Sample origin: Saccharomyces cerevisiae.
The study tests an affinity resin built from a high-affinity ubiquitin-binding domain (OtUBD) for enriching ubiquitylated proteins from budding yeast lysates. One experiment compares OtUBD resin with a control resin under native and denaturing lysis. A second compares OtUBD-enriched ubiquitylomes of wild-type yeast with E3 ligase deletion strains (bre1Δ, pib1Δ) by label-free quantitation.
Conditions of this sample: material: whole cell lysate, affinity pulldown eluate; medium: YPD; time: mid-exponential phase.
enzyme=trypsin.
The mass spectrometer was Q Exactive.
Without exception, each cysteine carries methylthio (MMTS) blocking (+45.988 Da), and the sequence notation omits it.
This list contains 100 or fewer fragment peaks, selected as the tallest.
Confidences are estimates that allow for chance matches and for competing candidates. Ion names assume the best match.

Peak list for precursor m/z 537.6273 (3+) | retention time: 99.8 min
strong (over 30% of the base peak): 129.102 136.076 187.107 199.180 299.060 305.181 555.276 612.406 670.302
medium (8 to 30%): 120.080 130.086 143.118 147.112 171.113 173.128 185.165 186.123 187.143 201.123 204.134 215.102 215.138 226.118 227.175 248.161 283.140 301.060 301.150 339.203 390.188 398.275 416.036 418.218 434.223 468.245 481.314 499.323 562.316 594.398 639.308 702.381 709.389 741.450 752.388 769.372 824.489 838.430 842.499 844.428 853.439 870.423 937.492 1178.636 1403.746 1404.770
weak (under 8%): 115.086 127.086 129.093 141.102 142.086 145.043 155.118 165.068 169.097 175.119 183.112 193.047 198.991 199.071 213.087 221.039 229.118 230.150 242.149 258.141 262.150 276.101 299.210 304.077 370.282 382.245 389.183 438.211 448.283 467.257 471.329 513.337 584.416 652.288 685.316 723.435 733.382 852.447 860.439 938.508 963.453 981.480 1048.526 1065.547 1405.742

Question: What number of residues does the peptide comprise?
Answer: It contains 15 residues.

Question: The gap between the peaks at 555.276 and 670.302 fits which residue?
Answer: For a gap of 115.026, the match is aspartate (D), with residue mass 115.027.

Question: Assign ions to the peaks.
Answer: 147.11 = y(1), 204.13 = y(2), 305.18 = y(3), 468.25 = y(4), 555.28 = y(5), 670.30 = y(6), 769.37 = y(7), 870.42 = y(8), 186.12 = b(2), 299.21 = b(3), 398.28 = b(4), 499.32 = b(5), 612.41 = b(6), 741.45 = b(7), 842.50 = b(8), 129.10 = y(1)-H2O, 130.09 = y(1)-NH3, 187.11 = y(2)-NH3, 652.29 = y(6)-H2O, 169.10 = b(2)-NH3, 141.10 = b(3)-H2O++, 481.31 = b(5)-H2O, 594.40 = b(6)-H2O, 723.44 = b(7)-H2O, 824.49 = b(8)-H2O, 370.28 = a(4), 471.33 = a(5), 584.42 = a(6), 143.12 = int(GL-CO), 171.11 = int(GL), 173.13 = int(VT-CO), 183.11 = int(VT-H2O), 187.14 = int(TL-CO), 201.12 = int(VT), 215.10 = int(VD), 215.14 = int(TL), 136.08 = imm(Y)

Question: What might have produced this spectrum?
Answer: KGLVTLETVDSYTGK (confidence 99%)

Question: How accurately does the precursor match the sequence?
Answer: The computed m/z is 537.6260; the error is therefore +2.3 ppm.

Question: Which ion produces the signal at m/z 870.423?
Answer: m/z 870.423: y(8), the last 8 residues (TVDSYTGK), charge 1+.